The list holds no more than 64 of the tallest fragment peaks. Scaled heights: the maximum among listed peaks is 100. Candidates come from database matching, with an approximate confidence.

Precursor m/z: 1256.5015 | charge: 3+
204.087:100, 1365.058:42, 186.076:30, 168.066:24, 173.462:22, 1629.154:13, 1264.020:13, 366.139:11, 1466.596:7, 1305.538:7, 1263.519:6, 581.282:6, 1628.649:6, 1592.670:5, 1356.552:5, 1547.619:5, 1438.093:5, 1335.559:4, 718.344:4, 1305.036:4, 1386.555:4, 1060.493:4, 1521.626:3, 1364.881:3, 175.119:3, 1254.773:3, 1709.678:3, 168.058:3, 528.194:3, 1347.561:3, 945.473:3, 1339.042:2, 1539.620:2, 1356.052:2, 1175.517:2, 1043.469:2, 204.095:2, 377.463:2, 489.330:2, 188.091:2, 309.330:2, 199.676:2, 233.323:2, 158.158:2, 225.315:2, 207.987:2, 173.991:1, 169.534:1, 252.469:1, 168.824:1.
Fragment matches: {"175.119": "y1", "581.282": "y4", "718.344": "y5", "945.473": "y7", "1060.493": "y8", "1175.517": "y9", "1335.559": "y10", "1521.626": "y11", "1592.670": "y12", "1043.469": "y8-NH3", "168.066": "HexNAc-2H2O", "186.076": "HexNAc-H2O", "204.087": "HexNAc", "366.139": "HexHexNAc", "528.194": "Hex2HexNAc", "1263.519": "Y0²⁺", "1365.058": "Y1²⁺", "1438.093": "Y1+Fuc²⁺", "1466.596": "Y2²⁺", "1539.620": "Y2+Fuc²⁺", "1547.619": "Y3²⁺", "1628.649": "Y4²⁺", "1709.678": "Y5²⁺", "1264.020": "Y0²⁺ iso1", "1629.154": "Y4²⁺ iso1"}
Possible sequences:
- STENN[+1241.4545]DSSVAWC[+57.0215]DDNLHGWYR, fairly confident, 90%
Modified residues: an N-glycan of composition HexNAc3Hex3Fuc1 on N5 and carbamidomethylation on C12 | Formula: C154H227N35O73S | Calculated monoisotopic mass: 3766.4847 Da | Mass error: -0.5 ppm | Matched intensity: 79% | Bonds covered: 9 of 20 | Observed mass: 3766.483 Da | Order not shown by the fragments: S1-V9, N15-L16, G18-Y20

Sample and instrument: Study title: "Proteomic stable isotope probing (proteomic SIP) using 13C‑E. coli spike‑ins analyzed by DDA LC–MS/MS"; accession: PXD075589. Conditions of this sample: organism: mouse gut microbiome with Escherichia coli spike-in; material: feces peptides spiked with E. coli peptides; treatment: 13C-labeled E. coli peptide spike-in; dose: 2 atom% 13C. Proteolytic enzyme: trypsin. Mass spectrometer: Orbitrap Fusion. Fragmentation method: HCD.